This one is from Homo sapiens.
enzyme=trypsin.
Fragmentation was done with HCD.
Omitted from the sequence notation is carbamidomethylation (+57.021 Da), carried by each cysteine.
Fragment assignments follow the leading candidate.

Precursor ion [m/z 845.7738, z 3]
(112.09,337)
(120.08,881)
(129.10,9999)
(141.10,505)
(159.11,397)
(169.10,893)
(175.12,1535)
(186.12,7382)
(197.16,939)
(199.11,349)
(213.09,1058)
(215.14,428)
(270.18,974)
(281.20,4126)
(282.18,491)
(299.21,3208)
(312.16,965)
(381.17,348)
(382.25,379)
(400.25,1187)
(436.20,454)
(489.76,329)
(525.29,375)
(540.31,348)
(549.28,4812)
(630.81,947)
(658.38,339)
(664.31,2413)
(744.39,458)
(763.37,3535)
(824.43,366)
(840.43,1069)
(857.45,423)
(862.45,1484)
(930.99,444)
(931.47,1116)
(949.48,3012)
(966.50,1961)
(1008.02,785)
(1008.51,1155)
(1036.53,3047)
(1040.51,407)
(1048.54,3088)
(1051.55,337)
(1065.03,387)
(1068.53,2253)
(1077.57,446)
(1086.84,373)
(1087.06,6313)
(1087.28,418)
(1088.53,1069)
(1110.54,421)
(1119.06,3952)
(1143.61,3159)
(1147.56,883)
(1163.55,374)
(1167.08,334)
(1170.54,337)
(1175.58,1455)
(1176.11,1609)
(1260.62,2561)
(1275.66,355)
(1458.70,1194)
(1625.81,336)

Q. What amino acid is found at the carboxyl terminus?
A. That is arginine (R).

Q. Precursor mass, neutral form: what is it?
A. First m/z − 1.00728, then × 3: 2534.300 Da.

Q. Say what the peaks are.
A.
- 175.12: y1 +R
- 436.20: y3 +TC
- 549.28: y4 +L
- 664.31: y5 +D
- 763.37: y6 +V
- 862.45: y7 +V
- 949.48: y8 +S
- 1048.54: y9 +V
- 1260.62: y11 +PD
- 630.81: y11++
- 1458.70: y13 +PT
- 857.45: y15++ +RV
- 930.99: y16++ +F
- 966.50: y17++ +A
- 1068.53: y19++ +GM(+15.99)
- 1119.06: y20++ +T
- 1175.58: y21++ +L
- 186.12: b2 +GK
- 299.21: b3 +L
- 400.25: b4 +T
- 489.76: b9++
- 1077.57: b10 +V
- 744.39: b14++
- 931.47: y8-H2O
- 1036.53: y19-CH4SO++
- 1087.06: y20-CH4SO++
- 1110.54: y20-NH3++
- 1167.08: y21-NH3++
- 169.10: b2-NH3
- 281.20: b3-H2O
- 282.18: b3-NH3
- 141.10: b3-H2O++
- 382.25: b4-H2O
- 199.11: internal PT
- 213.09: internal PD
- 215.14: internal LT
- 312.16: internal PDV
- 112.09: immonium R-NH3
- 120.08: immonium F

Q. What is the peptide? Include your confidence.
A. GKLTGM(+15.99)AFRVPTPDVSVVDLTCR (confidence 0.99)